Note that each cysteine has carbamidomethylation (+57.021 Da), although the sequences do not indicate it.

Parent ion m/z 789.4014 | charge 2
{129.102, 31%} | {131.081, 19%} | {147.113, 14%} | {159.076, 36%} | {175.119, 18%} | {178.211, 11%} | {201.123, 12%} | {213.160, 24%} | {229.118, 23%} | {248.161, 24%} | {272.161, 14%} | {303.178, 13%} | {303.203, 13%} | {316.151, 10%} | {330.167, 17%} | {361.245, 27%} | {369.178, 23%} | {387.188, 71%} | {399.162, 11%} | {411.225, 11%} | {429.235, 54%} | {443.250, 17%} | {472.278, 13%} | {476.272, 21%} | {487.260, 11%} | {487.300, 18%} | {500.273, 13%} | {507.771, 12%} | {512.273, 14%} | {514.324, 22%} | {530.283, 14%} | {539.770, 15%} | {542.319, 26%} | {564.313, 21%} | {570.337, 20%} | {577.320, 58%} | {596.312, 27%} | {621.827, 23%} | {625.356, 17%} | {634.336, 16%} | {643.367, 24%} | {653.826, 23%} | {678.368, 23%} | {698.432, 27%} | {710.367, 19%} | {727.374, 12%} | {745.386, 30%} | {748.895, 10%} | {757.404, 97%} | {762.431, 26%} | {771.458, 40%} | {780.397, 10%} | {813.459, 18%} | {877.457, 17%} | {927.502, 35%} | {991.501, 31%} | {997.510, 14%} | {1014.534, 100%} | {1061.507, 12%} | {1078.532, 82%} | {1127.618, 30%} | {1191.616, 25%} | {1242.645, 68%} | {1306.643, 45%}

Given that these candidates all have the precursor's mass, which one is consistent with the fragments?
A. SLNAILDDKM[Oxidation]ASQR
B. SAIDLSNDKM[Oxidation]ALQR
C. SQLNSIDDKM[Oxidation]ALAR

(B)
Series b and y, matched ions: 4 for A, 18 for B and 2 for C.

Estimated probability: 0.99
Interpreted peaks:
131.081 → a2
159.076 → b2
175.119 → y1
272.161 → b3
303.178 → y2
316.151 → int(DLS)
369.178 → b4-H2O
387.188 → b4
429.235 → int(IDLS)
472.278 → a5
487.300 → y4
500.273 → b5
507.771 → y9-CH4SO++
539.770 → y9++
564.313 → y10-CH4SO++
570.337 → y5-CH4SO
596.312 → y10++
621.827 → y11-CH4SO++
634.336 → y5
653.826 → y11++
678.368 → y12-CH4SO++
698.432 → y6-CH4SO
710.367 → y12++
757.404 → parent-CH4SO++
762.431 → y6
780.397 → parent-H2O++
813.459 → y7-CH4SO
877.457 → y7
927.502 → y8-CH4SO
991.501 → y8
1014.534 → y9-CH4SO
1061.507 → y9-NH3
1078.532 → y9
1127.618 → y10-CH4SO
1191.616 → y10
1242.645 → y11-CH4SO
1306.643 → y11